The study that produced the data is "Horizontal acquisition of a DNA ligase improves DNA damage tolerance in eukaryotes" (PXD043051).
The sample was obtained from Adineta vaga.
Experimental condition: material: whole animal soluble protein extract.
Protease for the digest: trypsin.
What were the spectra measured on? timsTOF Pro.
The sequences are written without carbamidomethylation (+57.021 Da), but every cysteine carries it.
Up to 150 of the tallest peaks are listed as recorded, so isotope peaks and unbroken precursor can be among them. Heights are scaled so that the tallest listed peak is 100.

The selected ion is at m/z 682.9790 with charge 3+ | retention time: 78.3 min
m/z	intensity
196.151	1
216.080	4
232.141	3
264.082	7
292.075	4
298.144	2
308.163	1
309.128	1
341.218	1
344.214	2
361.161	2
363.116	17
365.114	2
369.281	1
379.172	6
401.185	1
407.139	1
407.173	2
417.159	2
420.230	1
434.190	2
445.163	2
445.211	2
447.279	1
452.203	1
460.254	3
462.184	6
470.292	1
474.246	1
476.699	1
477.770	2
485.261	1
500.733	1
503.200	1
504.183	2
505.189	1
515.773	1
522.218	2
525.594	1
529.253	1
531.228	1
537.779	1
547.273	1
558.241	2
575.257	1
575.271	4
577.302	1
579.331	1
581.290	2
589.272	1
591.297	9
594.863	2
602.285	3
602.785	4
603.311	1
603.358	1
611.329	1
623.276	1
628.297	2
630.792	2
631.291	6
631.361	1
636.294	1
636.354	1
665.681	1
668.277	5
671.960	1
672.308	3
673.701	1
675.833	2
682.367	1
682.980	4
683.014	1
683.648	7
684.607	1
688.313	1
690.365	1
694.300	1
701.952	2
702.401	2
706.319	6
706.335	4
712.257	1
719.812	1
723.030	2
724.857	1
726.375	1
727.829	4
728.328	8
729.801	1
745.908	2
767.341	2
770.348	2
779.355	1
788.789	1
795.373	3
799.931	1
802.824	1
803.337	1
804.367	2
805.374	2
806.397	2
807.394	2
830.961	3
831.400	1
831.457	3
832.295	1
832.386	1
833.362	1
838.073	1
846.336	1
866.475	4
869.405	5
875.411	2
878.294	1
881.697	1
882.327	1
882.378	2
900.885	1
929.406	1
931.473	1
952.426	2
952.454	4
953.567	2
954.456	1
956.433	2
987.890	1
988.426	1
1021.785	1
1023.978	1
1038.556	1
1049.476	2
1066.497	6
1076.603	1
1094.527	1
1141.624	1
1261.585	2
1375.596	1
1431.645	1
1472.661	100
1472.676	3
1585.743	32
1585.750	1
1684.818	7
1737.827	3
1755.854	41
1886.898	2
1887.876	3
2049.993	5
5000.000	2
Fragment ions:
y13+ 1472.66
y16+ 1755.85
y14+ 1585.74
b3+ 363.12
y5+ 591.30
y13-NH3++ 728.33
a2+ 264.08
y15+ 1684.82
y9+ 1066.50
b4+ 462.18
y6+ 706.32
internal PDGHNF 668.28
b2+ 292.08
parent+++ 682.98
b5+ 575.27
y13-H2O++ 727.83
y8+ 952.45
y10++ 13C 602.79
y2+ 232.14
y10++ 602.29
y4+ 460.25
y16-H2O+ 1737.83
a4+ 434.19
y17+ 1886.90
y11++ 630.79
y9-NH3+ 1049.48
a5+ 547.27
y12++ 688.31
b13-H2O++ 719.81
y12+ 1375.60
Sequence: CMAVIPDGHNFVDMLDGR
Certainty: 99%
Chemical formula: C86H135N25O27S3 | Calculated mass: 2045.9121 Da | Matched intensity: 59% | Protein: LIM zinc-binding domain-containing protein (EDS130_LOCUS10258, A0A814G7Q0)